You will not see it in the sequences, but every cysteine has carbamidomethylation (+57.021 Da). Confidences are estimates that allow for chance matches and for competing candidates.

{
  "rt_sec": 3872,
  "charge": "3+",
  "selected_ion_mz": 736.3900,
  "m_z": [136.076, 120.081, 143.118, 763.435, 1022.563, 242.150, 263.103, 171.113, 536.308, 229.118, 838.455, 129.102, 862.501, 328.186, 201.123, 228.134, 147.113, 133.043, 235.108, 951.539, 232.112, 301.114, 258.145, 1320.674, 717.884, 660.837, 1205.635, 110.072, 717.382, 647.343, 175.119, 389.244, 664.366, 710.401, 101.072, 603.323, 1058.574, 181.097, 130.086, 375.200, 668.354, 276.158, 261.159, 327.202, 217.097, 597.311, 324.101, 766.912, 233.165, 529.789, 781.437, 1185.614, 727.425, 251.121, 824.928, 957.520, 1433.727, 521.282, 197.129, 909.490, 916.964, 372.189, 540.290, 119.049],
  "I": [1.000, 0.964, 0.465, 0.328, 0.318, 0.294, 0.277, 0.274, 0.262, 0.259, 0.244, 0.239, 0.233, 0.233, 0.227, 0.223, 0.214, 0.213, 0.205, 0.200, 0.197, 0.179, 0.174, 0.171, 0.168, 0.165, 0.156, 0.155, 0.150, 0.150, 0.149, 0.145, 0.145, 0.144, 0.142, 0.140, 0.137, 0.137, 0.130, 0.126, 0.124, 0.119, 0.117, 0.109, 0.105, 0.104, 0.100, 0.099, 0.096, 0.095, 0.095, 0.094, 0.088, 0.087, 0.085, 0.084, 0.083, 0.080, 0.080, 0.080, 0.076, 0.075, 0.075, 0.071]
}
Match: GLALFHAQLAYCVVQFLEK [highly likely]
PTMs: only the fixed ones
Elemental formula: C104H159N25O26S
Mass error: -5.8 ppm
Share of listed intensity explained: 62%
Bonds covered: 13 of 18
Protein: Serine/threonine-protein phosphatase 2A 56 kDa regulatory subunit alpha isoform (PPP2R5A, Q15172)
Taxon: Homo sapiens
Order not shown by the fragments: G1-L2, L4-A7, Y11-C12
Interpreted peaks: 136.08: immonium Y, 120.08: immonium F, 143.12: a2, 763.44: y6, 242.15: b3, 171.11: b2, 536.31: y4, 838.46: b8, 129.10: y1-18, 862.50: y7, 228.13: int. VQ, 147.11: y1, 133.04: immonium C(cam), 235.11: int. AY, 951.54: b9, 258.15: y2-18, 110.07: immonium H, 647.34: y5-17, 389.24: y3, 664.37: y5, 710.40: b7, 101.07: immonium Q, 130.09: y1-17, 375.20: int. VQF, 276.16: y2, 261.16: int. LF, 327.20: int. VVQ, 324.10: int. YC, 233.17: int. LF-28, 1185.61: y9, 957.52: b17-18^2

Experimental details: The sample derives from Homo sapiens. Experimental condition: material: ejaculated spermatozoa. Digestion was done with trypsin. Fragmentation was carried out by HCD.